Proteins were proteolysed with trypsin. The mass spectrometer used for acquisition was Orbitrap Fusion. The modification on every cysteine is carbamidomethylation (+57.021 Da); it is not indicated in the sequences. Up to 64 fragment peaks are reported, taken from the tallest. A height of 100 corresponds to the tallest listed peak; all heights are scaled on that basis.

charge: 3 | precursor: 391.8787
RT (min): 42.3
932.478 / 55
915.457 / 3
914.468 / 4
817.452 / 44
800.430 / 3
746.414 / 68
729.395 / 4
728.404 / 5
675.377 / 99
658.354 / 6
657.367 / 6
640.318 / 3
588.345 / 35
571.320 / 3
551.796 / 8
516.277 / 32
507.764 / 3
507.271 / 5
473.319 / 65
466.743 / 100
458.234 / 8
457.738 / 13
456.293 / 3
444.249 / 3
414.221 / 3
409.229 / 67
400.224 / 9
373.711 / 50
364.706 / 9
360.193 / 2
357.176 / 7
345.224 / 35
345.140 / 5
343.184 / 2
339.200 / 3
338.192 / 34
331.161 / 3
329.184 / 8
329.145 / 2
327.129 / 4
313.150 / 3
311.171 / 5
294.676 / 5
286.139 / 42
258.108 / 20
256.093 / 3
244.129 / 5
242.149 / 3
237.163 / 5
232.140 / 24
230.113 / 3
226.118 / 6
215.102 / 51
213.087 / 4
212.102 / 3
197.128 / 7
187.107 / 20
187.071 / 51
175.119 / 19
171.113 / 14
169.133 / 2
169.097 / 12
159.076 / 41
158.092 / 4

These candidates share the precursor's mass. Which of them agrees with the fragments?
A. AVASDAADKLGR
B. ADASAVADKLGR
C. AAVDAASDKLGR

C
Compare the matched b and y ions: 13 for A, 11 for B and 19 for C.

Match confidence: 99%
Labelled peaks:
* 158.09 = y1-NH3
* 159.08 = internal AS
* 171.11 = internal AV
* 175.12 = y1
* 187.07 = internal DA
* 187.11 = internal VD-CO
* 212.10 = internal AAS-H2O
* 215.10 = internal VD
* 230.11 = internal AAS
* 232.14 = y2
* 237.16 = y4^2
* 242.15 = b3
* 244.13 = internal DK
* 258.11 = internal DAA
* 286.14 = internal AVD
* 294.68 = y5^2
* 313.15 = internal SDK-H2O
* 329.18 = y6-H2O^2
* 331.16 = internal SDK
* 338.19 = y6^2
* 345.14 = internal DAAS
* 345.22 = y3
* 357.18 = b4
* 364.71 = y7-H2O^2
* 373.71 = y7^2
* 400.22 = y8-H2O^2
* 409.23 = y8^2
* 456.29 = y4-NH3
* 457.74 = y9-H2O^2
* 458.23 = y9-NH3^2
* 466.74 = y9^2
* 473.32 = y4
* 507.27 = y10-H2O^2
* 507.76 = y10-NH3^2
* 516.28 = y10^2
* 551.80 = y11^2
* 571.32 = y5-NH3
* 588.35 = y5
* 657.37 = y6-H2O
* 658.35 = y6-NH3
* 675.38 = y6
* 728.40 = y7-H2O
* 729.40 = y7-NH3
* 746.41 = y7
* 800.43 = y8-NH3
* 817.45 = y8
* 914.47 = y9-H2O
* 915.46 = y9-NH3
* 932.48 = y9